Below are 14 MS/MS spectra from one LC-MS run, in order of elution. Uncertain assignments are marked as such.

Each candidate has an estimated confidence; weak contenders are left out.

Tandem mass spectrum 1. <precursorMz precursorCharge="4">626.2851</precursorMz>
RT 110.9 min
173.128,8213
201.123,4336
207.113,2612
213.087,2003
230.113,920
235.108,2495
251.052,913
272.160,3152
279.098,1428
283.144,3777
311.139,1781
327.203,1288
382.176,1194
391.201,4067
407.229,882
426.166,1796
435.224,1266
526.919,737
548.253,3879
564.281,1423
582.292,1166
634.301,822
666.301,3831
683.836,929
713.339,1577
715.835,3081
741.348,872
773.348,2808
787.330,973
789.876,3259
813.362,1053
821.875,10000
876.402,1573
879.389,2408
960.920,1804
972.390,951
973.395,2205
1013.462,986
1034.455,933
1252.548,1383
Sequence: TVAYFYDPDVGNFHYGAGHPM[+15.9949]K
ID confidence: 0.90
Also possible: TVAYFYDPDVGNFHYGAGHP[+15.9949]MK (0.05)
Same sequence; the site is what is uncertain.
Calculated monoisotopic mass: 2501.1110 Da; Precursor error: +0.1 ppm; Intensity explained: 91%; Backbone bonds with an ion: 13 of 21; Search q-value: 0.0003; Source protein: Histone deacetylase 3 (Hdac3, O88895); Position in protein: 4-25
Marked peaks (best match): 391.201 -> y3 +PM[+15.9949]K; 713.339 -> y7; 876.402 -> y8 +Y; 1013.462 -> y9 +H; 666.301 -> y12++ +GNF; 715.835 -> y13++ +V; 773.348 -> y14++ +D; 821.875 -> y15++ +P; 548.253 -> y15+++; 879.389 -> y16++ +D; 960.920 -> y17++ +Y; 1034.455 -> y18++ +F; 201.123 -> b2 +TV; 272.160 -> b3 +A; 435.224 -> b4 +Y; 582.292 -> b5 +F; 327.203 -> y3-CH4SO; 634.301 -> y12-CH4SO++; 683.836 -> y13-CH4SO++; 741.348 -> y14-CH4SO++; 789.876 -> y15-CH4SO++; 813.362 -> y15-NH3++; 564.281 -> b5-H2O; 173.128 -> a2; 407.229 -> a4; 207.113 -> int. AY-CO; 213.087 -> int. DP; 235.108 -> int. AY; 279.098 -> int. YD; 283.144 -> int. YF-CO; 311.139 -> int. YF; 382.176 -> int. AYF; 426.166 -> int. FYD

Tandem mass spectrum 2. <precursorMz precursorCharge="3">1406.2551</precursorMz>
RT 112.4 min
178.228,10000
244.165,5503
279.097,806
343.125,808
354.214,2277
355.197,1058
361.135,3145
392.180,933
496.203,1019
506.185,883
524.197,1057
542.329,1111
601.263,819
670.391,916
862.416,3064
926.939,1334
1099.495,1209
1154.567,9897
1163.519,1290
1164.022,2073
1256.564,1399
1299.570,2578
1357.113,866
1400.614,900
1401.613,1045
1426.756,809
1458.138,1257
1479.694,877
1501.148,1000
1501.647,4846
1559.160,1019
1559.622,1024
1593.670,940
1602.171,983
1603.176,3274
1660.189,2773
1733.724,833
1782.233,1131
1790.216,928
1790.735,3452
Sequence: ASSDYLNFDSDSN[+0.9840]SDSGQESEEEPAREDPEEEQGLQPK
ID confidence: 0.40
Also possible: ASSDYLNFDSDSNSDSGQESEEEPAREDPEEEQGLQPK isolated at M+1 (0.40); ASSDYLN[+0.9840]FDSDSNSDSGQESEEEPAREDPEEEQGLQPK (0.05)
The extra dalton could be deamidation or an isotope peak.
Source protein: Probable RNA-binding protein 19 (Rbm19, Q8R3C6); Position in protein: 164-201
Marked peaks (best match): 244.165 -> y2 +PK; 542.329 -> y5 +GLQ; 670.391 -> y6 +Q; 1154.567 -> y10; 1163.519 -> y20++; 1299.570 -> y23++ +SGQ; 1357.113 -> y24++ +D; 1400.614 -> y25++ +S; 1458.138 -> y26++ +N[+0.9840]; 1501.647 -> y27++ +S; 1559.160 -> y28++ +D; 1660.189 -> y30++ +DS; 1733.724 -> y31++ +F; 1790.735 -> y32++ +N; 361.135 -> b4; 524.197 -> b5 +Y; 354.214 -> y3-H2O; 355.197 -> y3-NH3; 1593.670 -> y29-H2O++; 1782.233 -> y32-NH3++; 343.125 -> b4-H2O; 506.185 -> b5-H2O; 496.203 -> a5; 279.097 -> int. DY; 392.180 -> int. DYL; 1164.022 -> y20++ isotope

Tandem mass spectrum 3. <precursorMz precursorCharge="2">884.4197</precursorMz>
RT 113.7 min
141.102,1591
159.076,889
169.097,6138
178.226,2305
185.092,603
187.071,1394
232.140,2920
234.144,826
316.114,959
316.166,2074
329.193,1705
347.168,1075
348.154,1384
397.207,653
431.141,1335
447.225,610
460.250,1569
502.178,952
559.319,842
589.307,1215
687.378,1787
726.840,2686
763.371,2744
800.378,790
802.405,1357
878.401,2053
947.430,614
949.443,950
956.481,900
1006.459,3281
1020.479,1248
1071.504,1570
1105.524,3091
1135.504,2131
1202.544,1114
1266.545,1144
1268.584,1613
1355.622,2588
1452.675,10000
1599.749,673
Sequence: PAFPSYVQDSSPYPGR
ID confidence: 0.99
Calculated monoisotopic mass: 1766.8264 Da; Precursor error: -0.9 ppm; Intensity explained: 65%; Backbone bonds with an ion: 11 of 15; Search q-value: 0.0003; Source protein: Retinoic acid-induced protein 1 (Rai1, Q61818); Position in protein: 89-104
Marked peaks: 232.140 -> y2 +GR; 329.193 -> y3 +P; 589.307 -> y5 +PY; 763.371 -> y7 +SS; 878.401 -> y8 +D; 1006.459 -> y9 +Q; 1105.524 -> y10 +V; 1268.584 -> y11 +Y; 1355.622 -> y12 +S; 1452.675 -> y13 +P; 726.840 -> y13++; 1599.749 -> y14 +F; 800.378 -> y14++; 169.097 -> b2 +PA; 316.166 -> b3 +F; 141.102 -> a2; 185.092 -> int. PS; 348.154 -> int. PSY; 447.225 -> int. PSYV

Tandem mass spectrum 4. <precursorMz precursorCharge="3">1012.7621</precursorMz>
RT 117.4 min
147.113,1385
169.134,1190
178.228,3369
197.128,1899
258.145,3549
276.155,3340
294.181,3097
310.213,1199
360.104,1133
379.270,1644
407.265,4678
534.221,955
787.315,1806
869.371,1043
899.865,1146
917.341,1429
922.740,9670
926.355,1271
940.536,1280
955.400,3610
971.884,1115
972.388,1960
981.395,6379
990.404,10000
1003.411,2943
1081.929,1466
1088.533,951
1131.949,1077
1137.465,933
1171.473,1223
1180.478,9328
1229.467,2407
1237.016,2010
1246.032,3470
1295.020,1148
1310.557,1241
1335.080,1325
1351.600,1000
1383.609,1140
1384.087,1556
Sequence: TAPPVLPTGYDSEEEEES[+79.9663]RPMSYDEK
ID confidence: 0.50
Also possible: TAPPVLPTGYDS[+79.9663]EEEEESRPMSYDEK (0.20); TAPPVLPT[+79.9663]GYDSEEEEESRPMSYDEK (0.05); TAPPVLPTGYDSEEEEESRPMS[+79.9663]YDEK (0.05)
Same sequence; the site is what is uncertain.
Source protein: Bromodomain-containing protein 2 (Brd2, Q7JJ13); Position in protein: 620-645
Marked peaks (best match): 147.113 -> y1 +K; 276.155 -> y2 +E; 869.371 -> y7; 1229.467 -> y20++; 955.400 -> y24+++; 258.145 -> y2-H2O; 1131.949 -> y19-H3PO4++; 1180.478 -> y20-H3PO4++; 1237.016 -> y21-H3PO4++; 1335.080 -> y23-H3PO4++; 1383.609 -> y24-H3PO4++; 294.181 -> int. PPV; 310.213 -> int. PVL; 407.265 -> int. PPVL; 534.221 -> int. PTGYD

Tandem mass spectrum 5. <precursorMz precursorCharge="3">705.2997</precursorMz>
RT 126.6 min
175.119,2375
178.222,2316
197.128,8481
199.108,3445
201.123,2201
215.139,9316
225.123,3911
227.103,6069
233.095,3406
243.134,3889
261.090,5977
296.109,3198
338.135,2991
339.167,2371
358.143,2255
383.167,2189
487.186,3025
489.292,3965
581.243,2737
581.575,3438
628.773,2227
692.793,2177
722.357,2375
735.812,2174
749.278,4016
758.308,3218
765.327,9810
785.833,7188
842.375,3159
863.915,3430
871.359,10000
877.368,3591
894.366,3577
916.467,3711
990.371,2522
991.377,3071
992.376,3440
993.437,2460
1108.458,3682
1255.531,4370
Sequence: ELEPEMEFDVEPDKEC[+45.9877]K isolated at M+1
ID confidence: 0.99
Calculated monoisotopic mass: 2111.8737 Da; Intensity explained: 49%; Backbone bonds with an ion: 10 of 16; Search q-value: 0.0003; Source protein: Pinin (Pnn, O35691); Position in protein: 423-439
Marked peaks: 296.109 -> y2 +C[+45.9877]K; 765.327 -> y6; 383.167 -> y6++; 894.366 -> y7 +E; 993.437 -> y8 +V; 1108.458 -> y9 +D; 1255.531 -> y10 +F; 692.793 -> y11++ +E; 758.308 -> y12++ +M; 871.359 -> y14++ +PE; 581.243 -> y14+++; 243.134 -> b2 +EL; 225.123 -> b2-H2O; 215.139 -> a2; 358.143 -> int. PEM; 487.186 -> int. EPEM; 749.278 -> int. PEMEFD; 581.575 -> y14+++ isotope

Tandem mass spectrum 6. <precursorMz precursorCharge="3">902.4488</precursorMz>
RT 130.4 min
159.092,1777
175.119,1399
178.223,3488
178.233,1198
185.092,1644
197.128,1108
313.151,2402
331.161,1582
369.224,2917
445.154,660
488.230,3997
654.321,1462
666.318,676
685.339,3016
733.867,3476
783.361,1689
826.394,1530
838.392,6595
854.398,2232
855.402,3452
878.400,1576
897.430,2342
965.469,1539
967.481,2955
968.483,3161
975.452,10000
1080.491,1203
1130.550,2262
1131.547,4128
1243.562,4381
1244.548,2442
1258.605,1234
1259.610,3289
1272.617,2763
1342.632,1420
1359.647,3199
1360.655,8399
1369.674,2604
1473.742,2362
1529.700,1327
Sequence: AGSGEDPVLAPSGTPPPSIPPDETFGGR
ID confidence: 0.90
Calculated monoisotopic mass: 2704.2980 Da; Precursor error: +9.8 ppm; Intensity explained: 33%; Backbone bonds with an ion: 9 of 27; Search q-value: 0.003; Source protein: Proline-, glutamic acid- and leucine-rich protein 1 (Pelp1, Q9DBD5); Position in protein: 738-765
Marked peaks: 175.119 -> y1 +R; 666.318 -> y6; 878.400 -> y8 +PD; 975.452 -> y9 +P; 488.230 -> y9++; 1272.617 -> y12 +PSI; 1369.674 -> y13 +P; 685.339 -> y13++; 733.867 -> y14++ +P; 826.394 -> b9; 897.430 -> b10 +A; 313.151 -> int. APSG

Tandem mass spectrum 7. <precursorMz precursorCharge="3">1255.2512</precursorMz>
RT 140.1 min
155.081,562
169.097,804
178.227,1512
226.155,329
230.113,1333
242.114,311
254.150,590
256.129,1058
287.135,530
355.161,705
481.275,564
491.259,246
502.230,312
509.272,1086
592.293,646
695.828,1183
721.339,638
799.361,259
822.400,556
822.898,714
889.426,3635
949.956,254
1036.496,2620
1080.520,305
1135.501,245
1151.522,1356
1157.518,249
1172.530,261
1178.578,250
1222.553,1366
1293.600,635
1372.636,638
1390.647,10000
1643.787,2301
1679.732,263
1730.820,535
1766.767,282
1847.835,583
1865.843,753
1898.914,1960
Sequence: TQGSSMSVDLESDVKDSVPASPGVPAADFPAETEQSK
ID confidence: 0.90
Calculated monoisotopic mass: 3762.7418 Da; Precursor error: -2.7 ppm; Intensity explained: 91%; Backbone bonds with an ion: 16 of 36; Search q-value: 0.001; Source protein: DNA topoisomerase 2-alpha (Top2a, Q8CCE5); Position in protein: 868-904
Marked peaks: 592.293 -> y5; 721.339 -> y6 +E; 889.426 -> y8 +PA; 1036.496 -> y9 +F; 1151.522 -> y10 +D; 1222.553 -> y11 +A; 1293.600 -> y12 +A; 1390.647 -> y13 +P; 695.828 -> y13++; 1643.787 -> y16 +PGV; 822.400 -> y16++; 1730.820 -> y17 +S; 1898.914 -> y19 +PA; 949.956 -> y19++; 230.113 -> b2 +TQ; 287.135 -> b3 +G; 1135.501 -> b11; 1679.732 -> b16; 1766.767 -> b17 +S; 1865.843 -> b18 +V; 1372.636 -> y13-H2O; 1847.835 -> b18-H2O; 155.081 -> int. PG; 169.097 -> int. PA; 242.114 -> int. SPG; 254.150 -> int. PGV; 256.129 -> int. PAS; 355.161 -> int. PAAD; 502.230 -> int. PAADF; 509.272 -> int. PASPGV; 822.898 -> y16++ isotope

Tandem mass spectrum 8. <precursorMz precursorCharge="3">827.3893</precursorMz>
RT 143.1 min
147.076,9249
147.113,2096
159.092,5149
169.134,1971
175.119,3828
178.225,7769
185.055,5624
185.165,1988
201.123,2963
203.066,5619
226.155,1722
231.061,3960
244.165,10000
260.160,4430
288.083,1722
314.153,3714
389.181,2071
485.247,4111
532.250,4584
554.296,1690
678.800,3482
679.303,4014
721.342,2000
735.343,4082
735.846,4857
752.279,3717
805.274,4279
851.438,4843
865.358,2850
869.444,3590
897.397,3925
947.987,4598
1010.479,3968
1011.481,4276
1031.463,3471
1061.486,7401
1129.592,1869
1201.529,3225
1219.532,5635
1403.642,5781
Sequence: YRPDWTPDSTHLIC[+45.9877]AFANTPK isolated at M+1
ID confidence: 0.90
Calculated monoisotopic mass: 2478.1460 Da; Intensity explained: 39%; Backbone bonds with an ion: 8 of 20; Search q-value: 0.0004; Source protein: DNA repair protein XRCC1 (Xrcc1, Q60596); Position in protein: 349-369
Marked peaks: 147.113 -> y1 +K; 244.165 -> y2 +P; 897.397 -> y8; 1010.479 -> y9 +I; 532.250 -> b4; 1031.463 -> b8; 1219.532 -> b10 +ST; 678.800 -> b11++ +H; 735.343 -> b12++ +L; 226.155 -> y2-H2O; 1201.529 -> b10-H2O; 159.092 -> W immonium; 679.303 -> b11++ isotope; 735.846 -> b12++ isotope; 1011.481 -> y9 isotope

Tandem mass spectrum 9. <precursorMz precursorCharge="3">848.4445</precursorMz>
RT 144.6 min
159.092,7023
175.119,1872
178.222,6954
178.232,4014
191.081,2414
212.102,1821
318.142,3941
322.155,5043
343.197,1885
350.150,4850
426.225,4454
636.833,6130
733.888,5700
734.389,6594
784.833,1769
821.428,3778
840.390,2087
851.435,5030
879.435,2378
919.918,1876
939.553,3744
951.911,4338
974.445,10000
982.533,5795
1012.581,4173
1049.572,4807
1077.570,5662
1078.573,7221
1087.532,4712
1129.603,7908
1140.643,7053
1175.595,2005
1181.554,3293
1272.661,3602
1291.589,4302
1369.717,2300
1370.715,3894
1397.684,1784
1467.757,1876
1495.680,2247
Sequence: RN[+0.9840]PNAAELPLPPPPSFPTIGAETR
ID confidence: 0.40
Also possible: RNPN[+0.9840]AAELPLPPPPSFPTIGAETR (0.40)
Same sequence; the site is what is uncertain.
Marked peaks (best match): 175.119 -> y1 +R; 1175.595 -> y11; 1272.661 -> y12 +P; 636.833 -> y12++; 1369.717 -> y13 +P; 733.888 -> y14++ +P; 1077.570 -> b10; 1049.572 -> a10; 343.197 -> int. TIGA; 734.389 -> y14++ isotope; 1078.573 -> b10 isotope

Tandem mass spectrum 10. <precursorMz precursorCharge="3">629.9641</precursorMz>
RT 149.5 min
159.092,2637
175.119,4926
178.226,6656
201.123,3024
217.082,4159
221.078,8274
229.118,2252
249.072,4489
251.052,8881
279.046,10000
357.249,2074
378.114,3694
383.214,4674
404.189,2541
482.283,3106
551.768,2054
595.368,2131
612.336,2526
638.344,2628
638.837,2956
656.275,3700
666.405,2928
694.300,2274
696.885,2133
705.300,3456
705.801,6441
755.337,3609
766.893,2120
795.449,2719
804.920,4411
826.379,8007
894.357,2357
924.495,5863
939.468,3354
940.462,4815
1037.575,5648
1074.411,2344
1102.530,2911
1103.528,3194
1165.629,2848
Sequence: C[+45.9877]ESEVQQLEEALVHAR isolated at M+1
ID confidence: 0.99
Calculated monoisotopic mass: 1885.8662 Da; Intensity explained: 47%; Backbone bonds with an ion: 11 of 15; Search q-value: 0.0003; Source protein: Cingulin-like protein 1 (Cgnl1, Q6AW69); Position in protein: 865-880
Marked peaks: 175.119 -> y1 +R; 383.214 -> y3 +HA; 482.283 -> y4 +V; 595.368 -> y5 +L; 666.405 -> y6 +A; 795.449 -> y7 +E; 924.495 -> y8 +E; 1037.575 -> y9 +L; 1165.629 -> y10 +Q; 696.885 -> y12++ +VQ; 804.920 -> y14++ +SE; 279.046 -> b2 +C[+45.9877]E; 638.344 -> y11-H2O++; 638.837 -> y11-NH3++; 251.052 -> a2; 201.123 -> int. EV-CO; 217.082 -> int. ES; 229.118 -> int. EV

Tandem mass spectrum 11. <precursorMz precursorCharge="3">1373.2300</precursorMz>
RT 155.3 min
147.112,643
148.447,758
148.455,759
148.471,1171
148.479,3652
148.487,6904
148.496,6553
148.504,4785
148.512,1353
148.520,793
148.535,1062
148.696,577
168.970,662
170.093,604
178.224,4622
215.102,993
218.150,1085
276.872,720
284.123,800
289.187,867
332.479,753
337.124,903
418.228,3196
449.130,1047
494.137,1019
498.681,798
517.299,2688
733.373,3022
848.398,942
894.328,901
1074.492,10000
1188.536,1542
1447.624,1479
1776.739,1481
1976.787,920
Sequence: DVSQC[+45.9877]ESVASTVSAQEDEDIEASNEEENPEDSEVEAAK isolated at M+2
ID confidence: 0.45
Also possible: DVSQC[+45.9877]ESVASTVSAQ[+0.9840]EDEDIEASNEEENPEDSEVEAAK isolated at M+1 (0.35); DVSQC[+45.9877]ESVASTVSAQEDEDIEASN[+0.9840]EEENPEDSEVEAAK isolated at M+1 (0.05)
The extra dalton could be deamidation or an isotope peak.
Source protein: Nuclear receptor co-repressor 1 (Ncor1, Q3UV08); Position in protein: 301-338
Marked peaks (best match): 147.112 -> y1 +K; 218.150 -> y2 +A; 289.187 -> y3 +A; 418.228 -> y4 +E; 517.299 -> y5 +V; 733.373 -> y7 +SE; 848.398 -> y8 +D; 1074.492 -> y10 +PE; 1188.536 -> y11 +N; 1776.739 -> y16; 215.102 -> b2 +DV; 894.328 -> b8; 284.123 -> b3-H2O; 494.137 -> int. SQC[+45.9877]E

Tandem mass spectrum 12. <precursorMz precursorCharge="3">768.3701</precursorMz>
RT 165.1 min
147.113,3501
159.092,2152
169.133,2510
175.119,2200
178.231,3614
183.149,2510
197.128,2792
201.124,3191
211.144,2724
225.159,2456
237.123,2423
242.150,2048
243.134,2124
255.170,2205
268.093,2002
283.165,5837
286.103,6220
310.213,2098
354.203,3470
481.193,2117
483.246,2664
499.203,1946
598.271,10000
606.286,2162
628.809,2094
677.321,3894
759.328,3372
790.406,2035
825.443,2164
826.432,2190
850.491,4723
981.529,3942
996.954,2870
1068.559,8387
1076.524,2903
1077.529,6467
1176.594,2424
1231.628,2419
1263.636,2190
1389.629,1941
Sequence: LPVLC[+45.9877]MDISHDGALIATGSADR isolated at M+2
ID confidence: 0.85
Calculated monoisotopic mass: 2300.0963 Da; Intensity explained: 14%; Backbone bonds with an ion: 6 of 21; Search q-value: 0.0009; Source protein: WD repeat-containing protein 3 (Wdr3, Q8BHB4); Position in protein: 591-612
Marked peaks: 175.119 -> y1 +R; 606.286 -> y6; 677.321 -> y7 +A; 790.406 -> y8 +I; 211.144 -> b2 +LP; 310.213 -> b3 +V; 183.149 -> a2

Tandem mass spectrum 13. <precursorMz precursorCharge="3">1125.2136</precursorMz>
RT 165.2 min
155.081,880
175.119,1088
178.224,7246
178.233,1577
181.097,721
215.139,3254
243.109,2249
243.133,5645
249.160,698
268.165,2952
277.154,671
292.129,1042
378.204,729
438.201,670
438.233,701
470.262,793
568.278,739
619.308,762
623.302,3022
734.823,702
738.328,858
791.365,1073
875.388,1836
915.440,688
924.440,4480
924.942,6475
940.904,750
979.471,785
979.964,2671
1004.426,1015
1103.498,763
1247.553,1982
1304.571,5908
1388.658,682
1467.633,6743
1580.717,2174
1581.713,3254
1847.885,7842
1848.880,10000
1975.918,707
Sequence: IEINQTGTTLYYQPGLLYGGSVEHDC[+45.9877]SVLR isolated at M+1
ID confidence: 0.90
Calculated monoisotopic mass: 3371.6166 Da; Intensity explained: 85%; Backbone bonds with an ion: 14 of 29; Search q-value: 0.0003; Source protein: RNA 3'-terminal phosphate cyclase-like protein (Rcl1, Q9JJT0); Position in protein: 64-93
Marked peaks: 175.119 -> y1 +R; 623.302 -> y5; 738.328 -> y6 +D; 875.388 -> y7 +H; 438.201 -> y7++; 1004.426 -> y8 +E; 1103.498 -> y9 +V; 1247.553 -> y11 +GS; 1304.571 -> y12 +G; 1467.633 -> y13 +Y; 1580.717 -> y14 +L; 1847.885 -> y17 +PGL; 924.440 -> y17++; 1975.918 -> y18 +Q; 243.133 -> b2 +IE; 470.262 -> b4 +IN; 915.440 -> y17-H2O++; 979.471 -> y18-H2O++; 979.964 -> y18-NH3++; 215.139 -> a2; 155.081 -> int. PG; 243.109 -> int. NQ; 249.160 -> int. LY-CO; 268.165 -> int. PGL; 277.154 -> int. LY; 292.129 -> int. YQ; 378.204 -> int. TLY; 568.278 -> int. LYYQ; 924.942 -> y17++ isotope; 1581.713 -> y14 isotope; 1848.880 -> y17 isotope

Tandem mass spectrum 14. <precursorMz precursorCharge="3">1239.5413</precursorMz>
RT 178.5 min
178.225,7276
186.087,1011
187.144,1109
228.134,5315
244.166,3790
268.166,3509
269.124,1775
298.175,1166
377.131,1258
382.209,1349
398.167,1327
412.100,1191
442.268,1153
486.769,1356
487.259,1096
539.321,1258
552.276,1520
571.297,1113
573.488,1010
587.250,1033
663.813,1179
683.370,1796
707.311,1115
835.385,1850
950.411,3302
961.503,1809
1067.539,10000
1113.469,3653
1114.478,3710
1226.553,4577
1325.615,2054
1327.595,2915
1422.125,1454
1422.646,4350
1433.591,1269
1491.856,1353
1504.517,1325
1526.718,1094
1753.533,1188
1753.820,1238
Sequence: INC[+45.9877]FDFSPNGETVISSSDDDSIVLYDC[+45.9877]QEGKPK isolated at M+2
ID confidence: 0.70
Also possible: INC[+45.9877]FDFSPN[+0.9840]GETVISSSDDDSIVLYDC[+45.9877]QEGKPK isolated at M+1 (0.20)
The extra dalton could be deamidation or an isotope peak.
Source protein: WD repeat-containing protein 82 (Wdr82, Q8BFQ4); Position in protein: 24-56
Marked peaks (best match): 244.166 -> y2 +PK; 835.385 -> y7; 950.411 -> y8 +D; 1113.469 -> y9 +Y; 1226.553 -> y10 +L; 1325.615 -> y11 +V; 228.134 -> b2 +IN; 377.131 -> b3 +C[+45.9877]; 269.124 -> int. PNG; 398.167 -> int. PNGE; 412.100 -> int. C[+45.9877]FD; 1114.478 -> y9 isotope

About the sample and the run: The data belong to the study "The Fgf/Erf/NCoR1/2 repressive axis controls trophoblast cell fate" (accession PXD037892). The sample originates from Mus musculus. Conditions of this sample: strain: TSGFP trophoblast stem cell line; material: trophoblast stem cells; genotype: Tbl1x-3xFlag overexpression; treatment: PD0325901; dose: 3 µM; extract: anti-FLAG co-immunoprecipitation of nuclear extract, on-bead digest; method: Orbitrap Fusion Lumos. Enzyme used for proteolysis: trypsin. Fragmentation technique: HCD.